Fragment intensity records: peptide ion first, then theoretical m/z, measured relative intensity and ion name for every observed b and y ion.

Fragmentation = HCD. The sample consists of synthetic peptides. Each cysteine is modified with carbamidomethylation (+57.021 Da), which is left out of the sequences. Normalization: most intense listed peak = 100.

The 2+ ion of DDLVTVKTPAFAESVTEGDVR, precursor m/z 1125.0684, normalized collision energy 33
175.119 (11) (y1)
231.061 (7) (b2)
274.187 (86) (y2)
344.145 (74) (b3)
443.214 (29) (b4)
446.236 (14) (y4)
544.261 (33) (b5)
575.278 (2) (y5)
643.330 (8) (b6)
676.326 (7) (y6)
689.336 (6) (y13 2+)
775.394 (2) (y7)
803.907 (9) (y15 2+)
853.441 (2) (y16 2+)
862.427 (16) (y8)
872.472 (40) (b8)
903.965 (3) (y17 2+)
953.499 (2) (y18 2+)
991.469 (6) (y9)
1010.042 (4) (y19 2+)
1062.506 (13) (y10)
1209.575 (8) (y11)
1280.612 (5) (y12)
1377.664 (100) (y13)
1478.712 (39) (y14)
1606.807 (21) (y15)
1705.875 (2) (y16)

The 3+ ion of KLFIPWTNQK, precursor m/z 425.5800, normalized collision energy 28
147.113 (7) (y1)
242.186 (6) (b2)
245.635 (2) (y4 2+)
275.171 (14) (y2)
387.201 (42) (y6 2+)
389.214 (15) (y3)
389.255 (24) (b3)
490.262 (100) (y4)
502.339 (74) (b4)
599.392 (21) (b5)
676.341 (51) (y5)
773.394 (29) (y6)
785.471 (3) (b6)
886.478 (4) (y7)

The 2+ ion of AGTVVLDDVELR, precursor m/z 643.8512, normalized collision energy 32
129.066 (2) (b2)
175.119 (8) (y1)
230.114 (23) (b3)
288.203 (15) (y2)
329.182 (19) (b4)
417.246 (5) (y3)
428.250 (6) (b5)
516.314 (19) (y4)
631.341 (23) (y5)
746.368 (48) (y6)
859.452 (100) (y7)
958.520 (88) (y8)
1057.589 (12) (y9)

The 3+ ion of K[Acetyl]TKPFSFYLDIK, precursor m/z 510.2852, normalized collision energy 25
147.113 (15) (y1)
249.158 (3) (b4 2+)
260.197 (94) (y2)
272.160 (9) (b2)
322.692 (8) (b5 2+)
326.189 (17) (y5 2+)
366.208 (18) (b6 2+)
375.224 (15) (y3)
399.723 (20) (y6 2+)
439.742 (22) (b7 2+)
443.239 (7) (y7 2+)
488.308 (52) (y4)
521.274 (24) (b8 2+)
565.300 (5) (y9 2+)
577.816 (6) (b9 2+)
629.348 (14) (y10 2+)
635.329 (47) (b10 2+)
644.377 (17) (b5)
651.371 (100) (y5)
679.871 (10) (y11 2+)
731.409 (38) (b6)
798.440 (40) (y6)
878.477 (43) (b7)
885.472 (24) (y7)
1032.540 (2) (y8)
1041.540 (11) (b8)
1129.593 (5) (y9)
1269.651 (4) (b10)

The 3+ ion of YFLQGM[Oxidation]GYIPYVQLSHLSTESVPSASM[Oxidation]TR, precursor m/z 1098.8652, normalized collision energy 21
311.139 (17) (b2)
424.223 (17) (b3)
552.282 (17) (b4)
756.339 (17) (b6)
765.356 (50) (y7)
923.952 (8) (y17 2+)
1089.507 (33) (b9)
1103.544 (100) (y20 2+)
1160.086 (25) (y21 2+)
1265.620 (17) (b22 2+)
1270.129 (25) (y23 2+)
1372.157 (42) (y25 2+)
1436.186 (8) (y26 2+)
1436.697 (17) (b26 2+)

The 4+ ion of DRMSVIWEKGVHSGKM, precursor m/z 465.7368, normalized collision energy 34
150.058 (12) (y1)
245.608 (2) (b4 2+)
272.135 (9) (b2)
278.153 (6) (y2)
280.136 (3) (y5 2+)
335.175 (5) (y3)
358.181 (3) (y7 2+)
386.862 (6) (y10 3+)
403.176 (5) (b3)
422.207 (16) (y4)
424.557 (4) (y11 3+)
444.723 (1) (b7 2+)
486.750 (11) (y9 2+)
490.208 (42) (b4)
559.266 (16) (y5)
570.963 (2) (b15 3+)
579.790 (36) (y10 2+)
589.276 (100) (b5)
601.803 (3) (b10 2+)
636.332 (5) (y11 2+)
651.337 (2) (b11 2+)
658.334 (2) (y6)
702.360 (30) (b6)
715.356 (14) (y7)
843.451 (11) (y8)
888.440 (3) (b7)
972.493 (6) (y9)
1017.482 (2) (b8)

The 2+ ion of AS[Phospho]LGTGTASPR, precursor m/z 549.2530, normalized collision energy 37
175.119 (10) (y1)
239.043 (2) (b2)
266.148 (2) (y5 2+)
272.172 (10) (y2)
359.204 (14) (y3)
430.241 (24) (y4)
531.289 (22) (y5)
588.310 (74) (y6)
689.358 (35) (y7)
746.379 (100) (y8)
859.463 (4) (y9)

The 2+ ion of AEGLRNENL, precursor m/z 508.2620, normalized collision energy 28
132.102 (11) (y1)
201.087 (47) (b2)
246.145 (8) (y2)
258.108 (10) (b3)
371.193 (1) (b4)
385.693 (3) (b7 2+)
442.715 (8) (b8 2+)
472.743 (1) (y8 2+)
527.294 (5) (b5)
641.337 (6) (b6)
645.331 (14) (y5)
758.416 (5) (y6)
770.379 (30) (b7)
815.437 (100) (y7)
884.422 (32) (b8)
944.480 (5) (y8)

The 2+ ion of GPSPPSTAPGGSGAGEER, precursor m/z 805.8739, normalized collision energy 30
242.114 (3) (b3)
304.162 (2) (y2)
339.166 (3) (b4)
523.251 (2) (b6)
624.299 (3) (b7)
636.794 (3) (y14 2+)
685.321 (100) (y15 2+)
695.336 (5) (b8)
728.837 (3) (y16 2+)
819.359 (2) (y9)
916.412 (26) (y10)
987.449 (8) (y11)
1088.497 (3) (y12)
1272.582 (10) (y14)
1456.666 (2) (y16)